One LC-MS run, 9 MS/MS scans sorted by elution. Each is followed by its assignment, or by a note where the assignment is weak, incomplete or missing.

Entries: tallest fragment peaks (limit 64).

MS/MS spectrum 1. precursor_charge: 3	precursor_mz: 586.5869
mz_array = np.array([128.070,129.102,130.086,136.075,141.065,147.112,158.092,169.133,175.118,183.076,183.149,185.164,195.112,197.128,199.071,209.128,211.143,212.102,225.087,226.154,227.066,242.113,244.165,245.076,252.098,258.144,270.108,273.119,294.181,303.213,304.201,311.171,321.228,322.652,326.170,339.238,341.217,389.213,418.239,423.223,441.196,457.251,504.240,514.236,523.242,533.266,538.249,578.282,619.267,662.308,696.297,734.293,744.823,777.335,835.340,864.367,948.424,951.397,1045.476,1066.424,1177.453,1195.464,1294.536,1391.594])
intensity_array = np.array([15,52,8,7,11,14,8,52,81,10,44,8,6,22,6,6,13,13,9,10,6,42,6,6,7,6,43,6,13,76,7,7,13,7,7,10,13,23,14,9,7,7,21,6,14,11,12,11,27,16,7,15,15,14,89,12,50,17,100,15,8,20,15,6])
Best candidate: (+26)-ENPPVEDSSDEDDKR
Match confidence: 0.70
What each peak is: y1 +R at 175.118, y2 +K at 303.213, y3 +D at 418.239, y4 +D at 533.266, y5 +E at 662.308, y6 +D at 777.335, y7 +S at 864.367, y8 +S at 951.397, y9 +D at 1066.424, y10 +E at 1195.464, y11 +V at 1294.536, y12 +P at 1391.594, y12^2 at 696.297, y13^2 +P at 744.823, b2 +(+26)-EN at 270.108, y1-NH3 at 158.092, y5-H2O^2 at 322.652, y10-H2O at 1177.453, b2-H2O at 252.098, a1 at 128.070, a2 at 242.113, internal-PPV at 294.181, internal-PVE at 326.170, internal-PPVE at 423.223, internal-PVED at 441.196, internal-PPVED at 538.249

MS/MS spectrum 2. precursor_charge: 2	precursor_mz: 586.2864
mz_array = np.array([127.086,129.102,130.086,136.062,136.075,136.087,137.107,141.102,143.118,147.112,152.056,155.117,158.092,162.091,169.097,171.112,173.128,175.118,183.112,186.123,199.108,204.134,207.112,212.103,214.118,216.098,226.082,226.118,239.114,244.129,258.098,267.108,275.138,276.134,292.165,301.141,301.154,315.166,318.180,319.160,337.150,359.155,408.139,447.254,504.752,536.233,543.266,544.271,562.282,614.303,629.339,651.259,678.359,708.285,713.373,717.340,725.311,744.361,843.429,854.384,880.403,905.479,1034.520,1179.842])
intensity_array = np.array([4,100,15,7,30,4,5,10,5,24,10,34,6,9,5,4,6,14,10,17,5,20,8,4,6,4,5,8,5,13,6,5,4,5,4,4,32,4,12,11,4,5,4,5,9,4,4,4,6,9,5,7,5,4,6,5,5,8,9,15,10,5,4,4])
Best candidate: unassigned

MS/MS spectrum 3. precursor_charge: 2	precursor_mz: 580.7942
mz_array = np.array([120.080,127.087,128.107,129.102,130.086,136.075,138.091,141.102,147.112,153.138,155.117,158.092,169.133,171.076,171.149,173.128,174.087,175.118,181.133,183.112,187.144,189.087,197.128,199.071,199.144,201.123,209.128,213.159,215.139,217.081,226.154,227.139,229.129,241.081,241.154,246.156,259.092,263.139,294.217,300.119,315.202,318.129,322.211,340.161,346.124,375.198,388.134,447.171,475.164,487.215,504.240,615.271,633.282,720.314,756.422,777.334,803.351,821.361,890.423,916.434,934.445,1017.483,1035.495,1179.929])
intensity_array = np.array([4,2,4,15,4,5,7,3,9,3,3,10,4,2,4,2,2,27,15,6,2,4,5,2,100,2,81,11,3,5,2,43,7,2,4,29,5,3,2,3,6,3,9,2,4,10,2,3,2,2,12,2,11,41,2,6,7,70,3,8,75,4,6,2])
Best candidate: (+26)-VTLTSEEEAR
Match confidence: 0.85
What each peak is: y1 +R at 175.118, y2 +A at 246.156, y3 +E at 375.198, y4 +E at 504.240, y5 +E at 633.282, y6 +S at 720.314, y7 +T at 821.361, y8 +L at 934.445, y9 +T at 1035.495, b2 +(+26)-VT at 227.139, y1-NH3 at 158.092, y2-NH3 at 229.129, y4-NH3 at 487.215, y5-H2O at 615.271, y7-H2O at 803.351, y8-H2O at 916.434, y9-H2O at 1017.483, b2-H2O at 209.128, b3-H2O at 322.211, a2 at 199.144, internal-TS-H2O at 171.076, internal-TL-CO at 187.144, internal-TS at 189.087, internal-TL-H2O at 197.128, internal-SE-H2O at 199.071, internal-TL at 215.139, internal-SE at 217.081, internal-EE-H2O at 241.081, internal-EE at 259.092, internal-TSE-H2O at 300.119, internal-TSE at 318.129, internal-SEE at 346.124, internal-EEE at 388.134, internal-TSEE at 447.171, internal-SEEE at 475.164

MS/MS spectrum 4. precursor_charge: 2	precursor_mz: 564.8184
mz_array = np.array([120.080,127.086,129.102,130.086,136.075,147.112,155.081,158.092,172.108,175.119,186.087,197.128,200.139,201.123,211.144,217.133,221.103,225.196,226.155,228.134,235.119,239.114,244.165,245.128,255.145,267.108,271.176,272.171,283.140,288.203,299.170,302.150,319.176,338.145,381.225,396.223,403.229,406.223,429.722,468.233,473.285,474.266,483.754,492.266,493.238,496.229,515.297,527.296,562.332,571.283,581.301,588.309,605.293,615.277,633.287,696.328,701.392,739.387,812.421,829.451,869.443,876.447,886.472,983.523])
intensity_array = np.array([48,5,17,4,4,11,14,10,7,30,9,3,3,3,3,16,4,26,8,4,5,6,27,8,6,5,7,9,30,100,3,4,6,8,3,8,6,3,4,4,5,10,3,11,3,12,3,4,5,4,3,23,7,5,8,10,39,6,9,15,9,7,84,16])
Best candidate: (+26)-ILHTAWHPK
Match confidence: 0.35
What each peak is: y1 +K at 147.112, y2 +P at 244.165, y3 +H at 381.225, y6 +TAW at 739.387, y7 +H at 876.447, b5 at 562.332, y1-H2O at 129.102, y1-NH3 at 130.086, y2-H2O at 226.155, y7-H2O^2 at 429.722, b4-H2O at 473.285, a2 at 225.196

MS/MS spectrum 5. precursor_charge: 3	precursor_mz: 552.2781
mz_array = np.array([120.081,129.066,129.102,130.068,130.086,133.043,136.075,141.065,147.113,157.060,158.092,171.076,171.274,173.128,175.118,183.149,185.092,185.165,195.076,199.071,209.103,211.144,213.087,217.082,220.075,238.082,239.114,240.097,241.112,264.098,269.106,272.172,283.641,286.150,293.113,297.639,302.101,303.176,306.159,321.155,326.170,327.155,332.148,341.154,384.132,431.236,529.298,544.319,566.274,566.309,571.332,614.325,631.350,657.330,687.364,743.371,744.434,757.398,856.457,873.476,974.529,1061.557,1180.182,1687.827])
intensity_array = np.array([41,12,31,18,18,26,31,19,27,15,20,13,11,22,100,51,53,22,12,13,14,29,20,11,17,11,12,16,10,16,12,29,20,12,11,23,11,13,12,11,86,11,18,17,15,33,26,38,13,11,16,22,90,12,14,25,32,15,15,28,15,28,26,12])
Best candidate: (+26)-LADMHSTEISLQQR
Match confidence: 0.90
What each peak is: y1 +R at 175.118, y2 +Q at 303.176, y3 +Q at 431.236, y4 +L at 544.319, y5 +S at 631.350, y6 +I at 744.434, y7 +E at 873.476, y8 +T at 974.529, y9 +S at 1061.557, b2 +(+26)-LA at 211.144, b3 +D at 326.170, b5^2 +MH at 297.639, b6^2 +S at 341.154, y1-NH3 at 158.092, y2-NH3 at 286.150, y5-NH3 at 614.325, y7-NH3 at 856.457, b6-H2O^2 at 332.148, a2 at 183.149, internal-MH-CO at 241.112, internal-MH at 269.106, internal-DMH at 384.132

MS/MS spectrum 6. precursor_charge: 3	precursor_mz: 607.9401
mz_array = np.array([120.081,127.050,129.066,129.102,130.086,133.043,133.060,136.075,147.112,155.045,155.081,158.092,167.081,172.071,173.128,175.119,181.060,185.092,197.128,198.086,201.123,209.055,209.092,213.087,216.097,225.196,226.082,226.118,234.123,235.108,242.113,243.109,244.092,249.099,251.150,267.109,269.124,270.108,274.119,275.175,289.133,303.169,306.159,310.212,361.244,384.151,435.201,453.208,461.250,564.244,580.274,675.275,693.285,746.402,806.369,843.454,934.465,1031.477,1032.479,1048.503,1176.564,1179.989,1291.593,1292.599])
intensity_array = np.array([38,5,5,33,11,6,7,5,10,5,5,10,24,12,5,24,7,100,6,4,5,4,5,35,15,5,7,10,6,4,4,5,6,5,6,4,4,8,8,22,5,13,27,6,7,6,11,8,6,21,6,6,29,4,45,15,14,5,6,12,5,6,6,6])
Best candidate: (+26)-DAGNFDQNKLEEEMR
Match confidence: 0.90
What each peak is: y1 +R at 175.119, y2 +M at 306.159, y3 +E at 435.201, y4 +E at 564.244, y5 +E at 693.285, y6 +L at 806.369, y7 +K at 934.465, y8 +N at 1048.503, y9 +Q at 1176.564, y10 +D at 1291.593, b2 +(+26)-DA at 213.087, b3 +G at 270.108, b4 +N at 384.151, y1-NH3 at 158.092, y2-NH3 at 289.133, y5-H2O at 675.275, y8-NH3 at 1031.477, y9-NH3^2 at 580.274, a2 at 185.092, a3 at 242.113, internal-AG at 129.066, internal-GN at 172.071, internal-DQ-CO at 216.097, internal-QN at 243.109, internal-DQ at 244.092, immonium F at 120.081, y8-NH3 M+1 at 1032.479, y10 M+1 at 1292.599

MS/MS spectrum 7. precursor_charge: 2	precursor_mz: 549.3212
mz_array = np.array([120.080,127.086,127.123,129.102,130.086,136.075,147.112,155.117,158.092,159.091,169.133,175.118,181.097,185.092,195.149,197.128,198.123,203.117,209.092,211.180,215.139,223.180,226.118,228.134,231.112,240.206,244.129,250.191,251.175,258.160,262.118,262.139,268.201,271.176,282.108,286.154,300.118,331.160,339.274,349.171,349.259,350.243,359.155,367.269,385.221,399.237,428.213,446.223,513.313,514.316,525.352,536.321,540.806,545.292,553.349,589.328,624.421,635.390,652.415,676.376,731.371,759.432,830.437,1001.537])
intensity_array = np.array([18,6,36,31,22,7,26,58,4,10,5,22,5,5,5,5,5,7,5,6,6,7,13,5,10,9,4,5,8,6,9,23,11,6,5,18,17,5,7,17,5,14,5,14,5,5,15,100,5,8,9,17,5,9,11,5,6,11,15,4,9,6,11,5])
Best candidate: (+26)-KLVWVPSDK
Match confidence: 0.90
What each peak is: y1 +K at 147.112, y2 +D at 262.139, y3 +S at 349.171, y4 +P at 446.223, y5 +V at 545.292, y6 +W at 731.371, y7 +V at 830.437, b1 +(+26)-K at 155.117, b2 +L at 268.201, b3 +V at 367.269, b4 +W at 553.349, b5 +V at 652.415, y1-H2O at 129.102, y1-NH3 at 130.086, y2-H2O at 244.129, y3-H2O at 331.160, y4-H2O at 428.213, b2-H2O at 250.191, b2-NH3 at 251.175, b3-H2O at 349.259, b3-NH3 at 350.243, b4-NH3 at 536.321, b5-NH3 at 635.390, a1 at 127.123, a2 at 240.206, a3 at 339.274, a4 at 525.352, a5 at 624.421, prec-NH3^2 at 540.806, internal-VP-CO at 169.133, internal-PS at 185.092, internal-VP at 197.128, internal-VW-CO at 258.160, internal-PSD-H2O at 282.108, internal-VW at 286.154, internal-PSD at 300.118, internal-VWV at 385.221, internal-LVW at 399.237, immonium W at 159.091

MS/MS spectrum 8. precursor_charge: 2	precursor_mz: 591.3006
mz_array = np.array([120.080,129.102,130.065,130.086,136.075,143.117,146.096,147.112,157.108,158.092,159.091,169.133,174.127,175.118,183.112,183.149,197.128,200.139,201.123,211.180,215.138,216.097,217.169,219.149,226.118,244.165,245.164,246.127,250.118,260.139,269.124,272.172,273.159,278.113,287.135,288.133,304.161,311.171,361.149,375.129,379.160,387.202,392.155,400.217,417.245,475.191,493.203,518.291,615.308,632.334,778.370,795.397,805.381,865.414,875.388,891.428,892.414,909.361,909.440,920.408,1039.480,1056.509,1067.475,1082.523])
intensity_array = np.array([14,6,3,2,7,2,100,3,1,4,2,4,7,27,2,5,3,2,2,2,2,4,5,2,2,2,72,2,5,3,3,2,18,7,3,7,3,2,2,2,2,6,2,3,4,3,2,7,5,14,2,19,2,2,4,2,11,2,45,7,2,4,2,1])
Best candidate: (+26)-VFNYNTLER
Match confidence: 0.85
What each peak is: y1 +R at 175.118, y2 +E at 304.161, y3 +L at 417.245, y4 +T at 518.291, y5 +N at 632.334, y6 +Y at 795.397, y7 +N at 909.440, y8 +F at 1056.509, b2 +(+26)-VF at 273.159, b3 +N at 387.202, y1-H2O at 157.108, y1-NH3 at 158.092, y2-NH3 at 287.135, y3-NH3 at 400.217, y5-NH3 at 615.308, y6-NH3 at 778.370, y7-H2O at 891.428, y7-NH3 at 892.414, y8-NH3 at 1039.480, a2 at 245.164, internal-TL-H2O at 197.128, internal-TL at 215.138, internal-NT at 216.097, internal-NY-CO at 250.118, internal-NY at 278.113, internal-YNT-H2O at 361.149, internal-YNT at 379.160, internal-NYN at 392.155, internal-NYNT at 493.203, immonium F at 120.080, immonium Y at 136.075

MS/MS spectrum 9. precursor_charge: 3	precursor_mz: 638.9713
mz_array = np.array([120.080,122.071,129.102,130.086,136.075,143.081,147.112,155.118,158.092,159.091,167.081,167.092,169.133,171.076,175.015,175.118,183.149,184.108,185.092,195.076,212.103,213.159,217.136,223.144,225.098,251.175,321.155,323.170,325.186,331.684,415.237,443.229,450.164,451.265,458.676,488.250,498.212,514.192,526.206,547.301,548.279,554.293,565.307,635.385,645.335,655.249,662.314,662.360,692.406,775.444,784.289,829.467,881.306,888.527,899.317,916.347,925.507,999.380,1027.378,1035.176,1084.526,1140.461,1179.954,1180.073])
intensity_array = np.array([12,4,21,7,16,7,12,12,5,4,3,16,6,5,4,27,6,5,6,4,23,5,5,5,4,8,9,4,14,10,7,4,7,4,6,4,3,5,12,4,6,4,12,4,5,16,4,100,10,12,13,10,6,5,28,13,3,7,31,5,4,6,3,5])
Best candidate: (+26)-SGMSHEEDQLIPNLYR
Match confidence: 0.85
What each peak is: y1 +R at 175.118, y3 +LY at 451.265, y4 +N at 565.307, y5 +P at 662.360, y5^2 at 331.684, y6 +I at 775.444, y7 +L at 888.527, b2 +(+26)-SG at 171.076, b5 +MSH at 526.206, b6 +E at 655.249, b7 +E at 784.289, b8 +D at 899.317, b8^2 at 450.164, b9 +Q at 1027.378, b9^2 at 514.192, b10 +L at 1140.461, y1-NH3 at 158.092, y2-NH3 at 321.155, y4-H2O at 547.301, y4-NH3 at 548.279, y5-NH3 at 645.335, y5-NH3^2 at 323.170, b8-H2O at 881.306, a2 at 143.081, a5 at 498.212, a9 at 999.380, internal-PN-CO at 184.108, internal-PN at 212.103, internal-SH at 225.098, internal-IPN at 325.186, internal-PNLY at 488.250, immonium Y at 136.075

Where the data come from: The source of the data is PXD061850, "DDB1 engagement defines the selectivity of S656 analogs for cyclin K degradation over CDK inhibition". Biological source: Homo sapiens. The study characterises S656, a molecular glue degrader that drives CRL4-dependent degradation of cyclin K, found in a phenotypic screen of primary acute myeloid leukemia specimens. Whole-proteome mass spectrometry compared OCI-AML5 cells treated for 5 hours with 8 µM S656 or DMSO vehicle in biological triplicate. The sample: strain: OCI-AML5; material: cells. Digestion protease: trypsin. Instrument = Q Exactive HF; fragmentation = HCD.